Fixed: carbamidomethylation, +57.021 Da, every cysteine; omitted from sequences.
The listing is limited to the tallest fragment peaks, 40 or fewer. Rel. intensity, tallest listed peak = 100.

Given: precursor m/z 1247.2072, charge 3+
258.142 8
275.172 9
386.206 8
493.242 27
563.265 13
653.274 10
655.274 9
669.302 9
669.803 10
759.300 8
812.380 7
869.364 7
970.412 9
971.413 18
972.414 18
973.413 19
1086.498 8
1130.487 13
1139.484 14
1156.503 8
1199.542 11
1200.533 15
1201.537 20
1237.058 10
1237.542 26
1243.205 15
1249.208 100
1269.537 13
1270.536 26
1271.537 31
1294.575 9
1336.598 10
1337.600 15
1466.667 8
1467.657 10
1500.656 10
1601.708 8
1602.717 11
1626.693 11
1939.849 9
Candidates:
* [Formyl]-DVLHCTNTWNPVCATDDITYHNICTFCQQK (prob. 0.35)
Measured neutral mass: 3738.600 Da
Peaks accounted for:
258.142 8 y2-NH3+
275.172 9 y2+
386.206 8 y3-NH3+
493.242 27 b4+
563.265 13 y4+
653.274 10 b5+
655.274 9 unknown
669.302 9 unknown
669.803 10 unknown
759.300 8 unknown
812.380 7 unknown
869.364 7 unknown
970.412 9 unknown
971.413 18 y7+
972.414 18 y7+ M+1
973.413 19 y7+ M+2
1086.498 8 unknown
1130.487 13 unknown
1139.484 14 unknown
1156.503 8 unknown
1199.542 11 y29+++
1200.533 15 unknown
1201.537 20 unknown
1237.058 10 unknown
1237.542 26 unknown
1243.205 15 unknown
1249.208 100 unknown
1269.537 13 b10+
1270.536 26 unknown
1271.537 31 b21++
1294.575 9 unknown
1336.598 10 unknown
1337.600 15 unknown
1466.667 8 unknown
1467.657 10 unknown
1500.656 10 unknown
1601.708 8 unknown
1602.717 11 unknown
1626.693 11 unknown
1939.849 9 unknown

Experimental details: Origin (species): Equus caballus. The sample: material: seminal plasma. Cleavage enzyme: trypsin. Spectra from Q Exactive HF, fragmentation method HCD.